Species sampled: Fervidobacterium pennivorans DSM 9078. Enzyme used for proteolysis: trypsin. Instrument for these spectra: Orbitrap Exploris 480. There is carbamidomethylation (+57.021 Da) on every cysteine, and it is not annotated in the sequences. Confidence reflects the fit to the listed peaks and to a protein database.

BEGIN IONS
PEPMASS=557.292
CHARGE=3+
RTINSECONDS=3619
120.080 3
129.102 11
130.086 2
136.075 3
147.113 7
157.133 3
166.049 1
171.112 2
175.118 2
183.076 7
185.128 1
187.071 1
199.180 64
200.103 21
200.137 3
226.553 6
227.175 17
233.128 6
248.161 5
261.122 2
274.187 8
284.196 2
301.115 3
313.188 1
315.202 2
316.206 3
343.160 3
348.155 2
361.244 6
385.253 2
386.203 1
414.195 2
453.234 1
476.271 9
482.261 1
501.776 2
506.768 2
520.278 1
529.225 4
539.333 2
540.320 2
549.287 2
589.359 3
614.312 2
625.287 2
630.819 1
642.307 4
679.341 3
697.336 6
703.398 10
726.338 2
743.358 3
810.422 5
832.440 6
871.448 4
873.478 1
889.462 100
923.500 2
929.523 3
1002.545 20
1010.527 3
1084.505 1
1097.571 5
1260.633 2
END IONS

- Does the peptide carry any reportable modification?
  None to report.

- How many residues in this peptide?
  Residues: 15.

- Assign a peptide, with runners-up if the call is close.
  #1 AQIPYSSLLGNHDVR (secure)

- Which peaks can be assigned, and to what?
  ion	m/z
Imm-Y	136.075
y1	175.118
b2-NH3	183.076
b2	200.103
y2	274.187
b3	313.188
y12^3	453.234
y10^2	549.287
y11^2	630.819
y12^2	679.341
y6	697.336
y7	810.422
y8	923.500
y9	1010.527
y10	1097.571
y11	1260.633